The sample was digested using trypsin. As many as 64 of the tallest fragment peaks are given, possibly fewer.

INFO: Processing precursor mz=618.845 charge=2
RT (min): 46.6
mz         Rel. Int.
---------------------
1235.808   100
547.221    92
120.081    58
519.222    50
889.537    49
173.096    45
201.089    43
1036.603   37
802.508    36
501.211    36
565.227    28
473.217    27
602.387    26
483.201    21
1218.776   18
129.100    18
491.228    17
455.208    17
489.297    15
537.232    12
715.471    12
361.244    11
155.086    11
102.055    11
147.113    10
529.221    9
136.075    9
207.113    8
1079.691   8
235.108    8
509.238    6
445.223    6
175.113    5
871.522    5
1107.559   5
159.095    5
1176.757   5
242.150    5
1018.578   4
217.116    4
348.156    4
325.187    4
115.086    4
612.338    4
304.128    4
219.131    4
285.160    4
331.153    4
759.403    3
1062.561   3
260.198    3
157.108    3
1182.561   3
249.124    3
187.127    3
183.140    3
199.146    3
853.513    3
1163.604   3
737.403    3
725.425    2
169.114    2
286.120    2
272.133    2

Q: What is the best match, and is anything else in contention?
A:
1. AEFSSIIQTIK (confidence 0.99)

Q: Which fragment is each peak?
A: immonium F at 120.081, y8+ at 889.537, b2+ at 201.089, y9+ at 1036.603, y7+ at 802.508, y5+ at 602.387, y4+ at 489.297, y6+ at 715.471, y3+ at 361.244, immonium E at 102.055, y1+ at 147.113, y8-H2O+ at 871.522, b3+ at 348.156, y2+ at 260.198

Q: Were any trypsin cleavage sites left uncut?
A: Missed sites: 0.